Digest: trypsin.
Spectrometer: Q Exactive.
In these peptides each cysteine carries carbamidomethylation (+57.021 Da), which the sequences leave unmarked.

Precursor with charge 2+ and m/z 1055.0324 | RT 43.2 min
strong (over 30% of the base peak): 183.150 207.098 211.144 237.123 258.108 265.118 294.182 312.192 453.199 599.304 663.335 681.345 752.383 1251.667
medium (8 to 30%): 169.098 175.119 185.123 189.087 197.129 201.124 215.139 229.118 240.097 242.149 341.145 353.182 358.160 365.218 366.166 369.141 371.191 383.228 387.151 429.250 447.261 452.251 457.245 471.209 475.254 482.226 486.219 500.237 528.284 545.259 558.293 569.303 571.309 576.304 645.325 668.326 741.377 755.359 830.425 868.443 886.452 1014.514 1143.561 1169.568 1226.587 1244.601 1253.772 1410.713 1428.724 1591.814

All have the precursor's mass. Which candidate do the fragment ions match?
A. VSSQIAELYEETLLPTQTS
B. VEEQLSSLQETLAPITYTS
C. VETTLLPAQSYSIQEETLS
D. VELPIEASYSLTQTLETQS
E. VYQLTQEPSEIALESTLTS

Option: B; peptide: VEEQLSSLQETLAPITYTS. Matches (b and y ions) = 1 for A, 13 for B, 1 for C, 1 for D and 1 for E.

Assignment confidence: 99%
Labelled peaks: y2-H2O = 189.087, a2 = 201.124, y2 = 207.098, b2 = 229.118, internal PIT-H2O = 294.182, internal PIT = 312.192, internal EQL-H2O = 353.182, b3 = 358.160, internal TYT = 366.166, internal EEQ-H2O = 369.141, internal EQL = 371.191, internal TLAP = 383.228, internal EEQ = 387.151, y4-H2O = 453.199, y4 = 471.209, internal PITY = 475.254, b4 = 486.219, internal EEQL = 500.237, a5 = 571.309, internal PITYT = 576.304, b5 = 599.304, y6-H2O = 663.335, b6-H2O = 668.326, y6 = 681.345, y7 = 752.383, b7-H2O = 755.359, b8-H2O = 868.443, b8 = 886.452, b9 = 1014.514, b10 = 1143.561, b11-H2O = 1226.587, b11 = 1244.601, b13-H2O = 1410.713, b13 = 1428.724